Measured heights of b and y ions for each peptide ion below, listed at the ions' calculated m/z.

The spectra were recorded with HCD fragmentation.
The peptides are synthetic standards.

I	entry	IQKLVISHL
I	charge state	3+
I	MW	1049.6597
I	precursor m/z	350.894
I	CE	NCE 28
m/z (Th), RelativeIntensity, assignment
132.102, 10, y1
235.142, 2, y4²⁺
242.150, 22, b2
269.161, 89, y2
284.676, 1, y5²⁺
341.218, 2, y6²⁺
356.193, 100, y3
370.245, 21, b3
405.266, 14, y7²⁺
460.290, 72, b8²⁺
469.277, 91, y4
483.329, 21, b4
568.345, 53, y5
582.397, 6, b5
681.429, 55, y6
809.524, 4, y7

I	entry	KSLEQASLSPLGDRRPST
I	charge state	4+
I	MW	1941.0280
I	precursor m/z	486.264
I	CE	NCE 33
m/z (Th), RelativeIntensity, assignment
120.066, 2, y1
216.134, 2, b2
229.634, 1, b4²⁺
293.663, 7, b5²⁺
304.150, 2, y3
308.680, 21, y5²⁺
329.182, 2, b6²⁺
329.218, 7, b3
333.517, 11, y9³⁺
362.528, 2, y10³⁺
366.193, 1, y6²⁺
372.698, 3, b7²⁺
394.704, 4, y7²⁺
451.246, 9, y8²⁺
458.261, 21, b4
460.251, 2, y4
472.756, 1, b9²⁺
499.773, 74, y9²⁺
521.282, 1, b10²⁺
543.289, 100, y10²⁺
586.320, 20, b5
599.831, 64, y11²⁺
605.318, 1, y17³⁺
616.353, 9, y5
643.347, 84, y12²⁺
657.357, 12, b6
678.865, 29, y13²⁺
742.894, 1, y14²⁺
744.389, 7, b7
857.473, 2, b8

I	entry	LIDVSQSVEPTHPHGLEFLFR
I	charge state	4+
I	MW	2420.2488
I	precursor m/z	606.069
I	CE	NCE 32
m/z (Th), RelativeIntensity, assignment
175.119, 9, y1
227.175, 38, b2
291.674, 1, y4²⁺
322.187, 5, y2
342.202, 39, b3
356.195, 3, y5²⁺
412.737, 2, y6²⁺
418.224, 1, y10³⁺
435.271, 3, y3
441.271, 10, b4
484.258, 12, y12³⁺
509.777, 7, y8²⁺
528.303, 5, b5
558.303, 16, y9²⁺
560.295, 1, y14³⁺
582.340, 11, y4
589.306, 1, y15³⁺
626.833, 14, y10²⁺
631.992, 1, y16³⁺
656.361, 4, b6
661.002, 2, y17³⁺
677.357, 5, y11²⁺
711.382, 8, y5
725.883, 100, y12²⁺
732.367, 1, y19³⁺
743.393, 8, b7
790.404, 25, y13²⁺
824.466, 4, y6
839.939, 22, y14²⁺
881.488, 13, y7
883.455, 52, y15²⁺
947.484, 3, y16²⁺
991.000, 16, y17²⁺
1018.547, 7, y8
1040.534, 1, y18²⁺
1115.600, 54, y9
1252.659, 2, y10
1353.706, 1, y11
1450.759, 3, y12

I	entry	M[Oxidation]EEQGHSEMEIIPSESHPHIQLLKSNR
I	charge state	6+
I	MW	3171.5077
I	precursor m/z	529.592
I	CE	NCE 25
m/z (Th), RelativeIntensity, assignment
175.119, 1, y1
277.085, 1, b2
376.194, 1, y3
402.575, 2, y10³⁺
406.128, 1, b3
429.761, 1, y7²⁺
472.674, 2, b8²⁺
477.272, 1, y12³⁺
486.303, 1, y8²⁺
504.289, 2, y4
520.286, 1, y13³⁺
538.195, 4, b9²⁺
549.297, 5, y14³⁺
581.648, 100, y15³⁺
602.716, 33, b10²⁺
603.359, 6, y10²⁺
617.373, 1, y5
619.343, 2, y16³⁺
659.258, 7, b11²⁺
671.889, 1, y11²⁺
715.405, 2, y12²⁺
730.457, 1, y6
779.926, 2, y13²⁺
823.442, 5, y14²⁺
858.516, 1, y7
871.968, 1, y15²⁺
944.341, 1, b8
1075.382, 1, b9
1204.425, 7, b10
1205.711, 1, y10
1317.509, 1, b11

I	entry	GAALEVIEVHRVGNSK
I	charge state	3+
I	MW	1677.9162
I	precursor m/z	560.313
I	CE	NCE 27
m/z (Th), RelativeIntensity, assignment
129.066, 11, b2
147.113, 4, y1
200.103, 28, b3
234.145, 1, y2
313.187, 9, b4
399.222, 1, y7²⁺
405.209, 1, y4
442.230, 4, b5
448.757, 4, y8²⁺
504.278, 3, y5
513.278, 10, y9²⁺
541.298, 5, b6
569.820, 31, y10²⁺
619.354, 48, y11²⁺
660.379, 3, y6
683.875, 100, y12²⁺
740.418, 40, y13²⁺
766.913, 1, b15²⁺
775.936, 31, y14²⁺
797.438, 4, y7
1025.549, 2, y9
1138.633, 2, y10

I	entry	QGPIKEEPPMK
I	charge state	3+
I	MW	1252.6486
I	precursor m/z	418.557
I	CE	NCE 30
m/z (Th), RelativeIntensity, assignment
147.113, 28, y1
186.087, 4, b2
236.633, 19, y4²⁺
278.153, 15, y2
283.140, 1, b3
375.206, 46, y3
396.224, 4, b4
429.723, 22, y7²⁺
440.232, 1, b8²⁺
472.259, 100, y4
486.265, 4, y8²⁺
534.792, 8, y9²⁺
554.279, 2, b10²⁺
563.302, 8, y10²⁺
601.301, 9, y5
730.344, 21, y6
858.439, 12, y7
971.523, 2, y8

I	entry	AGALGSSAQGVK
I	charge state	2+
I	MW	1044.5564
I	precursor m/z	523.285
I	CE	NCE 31
m/z (Th), RelativeIntensity, assignment
129.066, 12, b2
147.113, 5, y1
200.103, 42, b3
303.203, 4, y3
313.187, 8, b4
370.208, 3, b5
423.738, 7, y9²⁺
589.330, 9, y6
676.362, 19, y7
733.384, 100, y8
846.468, 22, y9
917.505, 2, y10

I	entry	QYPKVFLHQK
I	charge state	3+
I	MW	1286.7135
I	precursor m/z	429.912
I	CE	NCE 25
m/z (Th), RelativeIntensity, assignment
147.113, 29, y1
206.619, 6, y3²⁺
263.161, 4, y4²⁺
275.171, 8, y2
292.129, 9, b2
336.695, 12, y5²⁺
386.229, 8, y6²⁺
412.230, 33, y3
450.277, 10, y7²⁺
498.803, 100, y8²⁺
525.314, 22, y4
571.311, 11, b9²⁺
580.335, 11, y9²⁺
672.383, 28, y5
771.451, 19, y6
899.546, 2, y7

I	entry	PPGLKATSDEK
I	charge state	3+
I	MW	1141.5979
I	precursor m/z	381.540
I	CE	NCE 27
m/z (Th), RelativeIntensity, assignment
147.113, 17, y1
195.113, 2, b2
247.160, 1, b5²⁺
252.134, 2, b3
276.155, 23, y2
282.679, 5, b6²⁺
290.135, 2, y5²⁺
325.653, 1, y6²⁺
333.203, 2, b7²⁺
365.218, 10, b4
389.701, 3, y7²⁺
391.182, 6, y3
434.232, 15, b9²⁺
446.243, 2, y8²⁺
474.753, 13, y9²⁺
478.214, 19, y4
493.313, 12, b5
498.753, 4, b10²⁺
523.280, 100, y10²⁺
564.350, 2, b6
579.262, 20, y5
650.299, 21, y6
778.394, 8, y7
867.457, 1, b9
891.478, 3, y8
948.500, 6, y9

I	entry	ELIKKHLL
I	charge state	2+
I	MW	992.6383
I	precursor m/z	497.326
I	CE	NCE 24
m/z (Th), RelativeIntensity, assignment
132.102, 13, y1
243.134, 33, b2
245.186, 24, y2
376.263, 22, y6²⁺
382.245, 21, y3
431.779, 100, b7²⁺
432.805, 27, y7²⁺
510.340, 15, y4
612.408, 10, b5
638.435, 36, y5
749.467, 9, b6
751.519, 37, y6

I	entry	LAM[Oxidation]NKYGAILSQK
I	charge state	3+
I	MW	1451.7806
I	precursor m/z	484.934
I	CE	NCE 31
m/z (Th), RelativeIntensity, assignment
147.113, 39, y1
185.128, 36, b2
275.171, 11, y2
362.203, 38, y3
433.215, 10, b8²⁺
446.207, 4, b4
475.287, 53, y4
561.319, 18, y10²⁺
588.372, 22, y5
634.837, 95, y11²⁺
670.356, 100, y12²⁺
716.430, 43, y7
865.424, 20, b8
879.493, 26, y8
978.508, 8, b9